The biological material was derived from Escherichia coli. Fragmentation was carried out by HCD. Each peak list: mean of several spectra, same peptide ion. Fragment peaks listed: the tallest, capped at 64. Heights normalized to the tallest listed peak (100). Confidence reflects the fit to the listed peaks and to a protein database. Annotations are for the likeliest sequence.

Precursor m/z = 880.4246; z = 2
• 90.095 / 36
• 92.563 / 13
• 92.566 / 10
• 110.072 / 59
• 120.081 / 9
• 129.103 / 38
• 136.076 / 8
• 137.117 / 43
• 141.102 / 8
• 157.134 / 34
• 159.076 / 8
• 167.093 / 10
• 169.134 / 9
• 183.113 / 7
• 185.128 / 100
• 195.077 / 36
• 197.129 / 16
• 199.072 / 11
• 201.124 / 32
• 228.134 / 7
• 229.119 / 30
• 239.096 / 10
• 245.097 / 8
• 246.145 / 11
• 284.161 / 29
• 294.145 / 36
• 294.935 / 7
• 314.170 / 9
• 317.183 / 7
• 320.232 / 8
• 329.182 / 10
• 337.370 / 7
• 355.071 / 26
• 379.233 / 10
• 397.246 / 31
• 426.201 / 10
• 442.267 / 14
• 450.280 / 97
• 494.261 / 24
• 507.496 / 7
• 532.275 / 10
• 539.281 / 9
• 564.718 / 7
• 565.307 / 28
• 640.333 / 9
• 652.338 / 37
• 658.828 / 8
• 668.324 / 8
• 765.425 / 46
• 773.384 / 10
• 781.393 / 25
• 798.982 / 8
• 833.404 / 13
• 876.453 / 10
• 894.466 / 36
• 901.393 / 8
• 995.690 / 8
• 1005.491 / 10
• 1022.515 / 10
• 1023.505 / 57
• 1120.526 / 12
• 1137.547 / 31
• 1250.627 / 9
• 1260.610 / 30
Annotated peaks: 901.393 b7
Sequence: [Propionyl]-LDMLNEELSDK[Propionyl]ER[Propionyl] (toss-up)